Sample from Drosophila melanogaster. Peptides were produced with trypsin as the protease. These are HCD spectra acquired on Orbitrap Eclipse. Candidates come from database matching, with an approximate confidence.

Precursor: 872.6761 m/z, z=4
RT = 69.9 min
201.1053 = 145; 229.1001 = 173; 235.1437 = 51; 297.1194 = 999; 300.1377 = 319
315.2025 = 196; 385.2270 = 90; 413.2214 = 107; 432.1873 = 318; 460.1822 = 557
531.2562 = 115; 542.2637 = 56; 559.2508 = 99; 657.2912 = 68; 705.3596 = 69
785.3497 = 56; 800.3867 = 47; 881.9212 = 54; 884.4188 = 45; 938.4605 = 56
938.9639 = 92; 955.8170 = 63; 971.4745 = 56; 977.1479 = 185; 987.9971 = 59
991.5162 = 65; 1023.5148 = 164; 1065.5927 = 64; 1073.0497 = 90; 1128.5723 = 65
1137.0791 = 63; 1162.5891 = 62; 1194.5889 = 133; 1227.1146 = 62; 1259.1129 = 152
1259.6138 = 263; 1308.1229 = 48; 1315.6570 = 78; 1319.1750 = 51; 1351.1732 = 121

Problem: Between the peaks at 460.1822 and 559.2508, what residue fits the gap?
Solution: Between the peaks lies a gap of 99.0686, matching valine (V), for which the residue mass is 99.0684.

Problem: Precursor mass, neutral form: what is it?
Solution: 3486.675 Da. Working: subtract the proton mass 1.00728 from the m/z, then multiply by 4.

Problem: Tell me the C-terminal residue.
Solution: K, that is, lysine.

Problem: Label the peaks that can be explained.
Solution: 315.2025 y3 +PAK | 705.3596 y6 +KM[+15.9949]D | 800.3867 y14²⁺ | 881.9212 y15²⁺ +Y | 938.4605 y16²⁺ +I | 987.9971 y17²⁺ +V | 1023.5148 y18²⁺ +A | 1073.0497 y19²⁺ +V | 1137.0791 y20²⁺ +Q | 1194.5889 y21²⁺ +D | 1259.1129 y22²⁺ +E | 1315.6570 y23²⁺ +I | 1351.1732 y24²⁺ +A | 977.1479 y26³⁺ +PM | 297.1194 b3 +[-17.0265]-QGQ | 460.1822 b4 +Y | 559.2508 b5 +V | 991.5162 y18-CH4SO²⁺ | 1128.5723 y20-NH3²⁺ | 1162.5891 y21-CH4SO²⁺ | 1227.1146 y22-CH4SO²⁺ | 1319.1750 y24-CH4SO²⁺ | 432.1873 a4 | 531.2562 a5 | 201.1053 PM-CO internal | 229.1001 PM internal | 300.1377 PMA internal | 413.2214 PMAI internal | 542.2637 PMAIE internal | 657.2912 PMAIED internal | 938.9639 y16²⁺ iso1 | 1259.6138 y22²⁺ iso1

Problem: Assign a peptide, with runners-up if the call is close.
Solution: [-17.0265]-QGQYVPMAIEDQVAVIYC[+57.0215]GVRGHLDKM[+15.9949]DPAK [0.99]

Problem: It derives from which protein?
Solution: ATP synthase subunit alpha, mitochondrial (blw, P35381), residues 472 to 502.

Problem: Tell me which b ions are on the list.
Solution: b3, b4 and b5.